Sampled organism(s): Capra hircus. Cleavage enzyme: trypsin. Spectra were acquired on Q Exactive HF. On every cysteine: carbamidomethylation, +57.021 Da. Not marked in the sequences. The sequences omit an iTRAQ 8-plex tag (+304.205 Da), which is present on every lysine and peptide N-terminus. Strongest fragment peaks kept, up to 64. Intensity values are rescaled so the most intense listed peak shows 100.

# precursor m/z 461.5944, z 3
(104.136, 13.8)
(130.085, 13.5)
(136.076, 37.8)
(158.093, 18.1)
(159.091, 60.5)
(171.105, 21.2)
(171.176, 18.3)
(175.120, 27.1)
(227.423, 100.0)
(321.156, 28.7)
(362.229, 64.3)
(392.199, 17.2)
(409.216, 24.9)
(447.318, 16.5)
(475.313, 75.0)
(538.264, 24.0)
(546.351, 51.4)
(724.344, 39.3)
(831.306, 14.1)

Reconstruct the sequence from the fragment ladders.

The precursor is at m/z 461.5944, its charge is 3+, and its neutral mass is 1381.761 Da.

y-ion series, C-terminus onward, starting at 19.018 (water plus a proton):
y1 175.120: +156.102 = R
y3 409.216: +234.096 = a gap that fits A + Y, or F + S, or H + P (order open)
y4 538.264: +129.048 = E
y5 724.344: +186.080 = W
Going from the last y ion to the whole peptide (MH+): 658.42 = residues not identified by this step

Reading the b ions from the N-terminus, with a proton (1.007) as the start:
b1 362.229: +361.222 = G with the terminal +304.21
b2 475.313: +113.084 = L/I
b3 546.351: +71.038 = A

From b 546.351, y 724.344 and the neutral mass: 113.08 = L/I

What the steps support is GLALWE[234.096]R; they leave the rest open. L stands for leucine or isoleucine, which have the same mass.

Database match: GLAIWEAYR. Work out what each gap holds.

The gap of 234.096 is AY, calculated 234.100.
Peptide mass: 1381.766 Da (calculated).

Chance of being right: 99%
Ions assigned: 136.08 immonium Y; 158.09 y1-NH3; 159.09 immonium W; 175.12 y1; 321.16 y2-NH3; 362.23 b1; 392.20 y3-NH3; 409.22 y3; 447.32 a2; 475.31 b2; 538.26 y4; 546.35 b3; 724.34 y5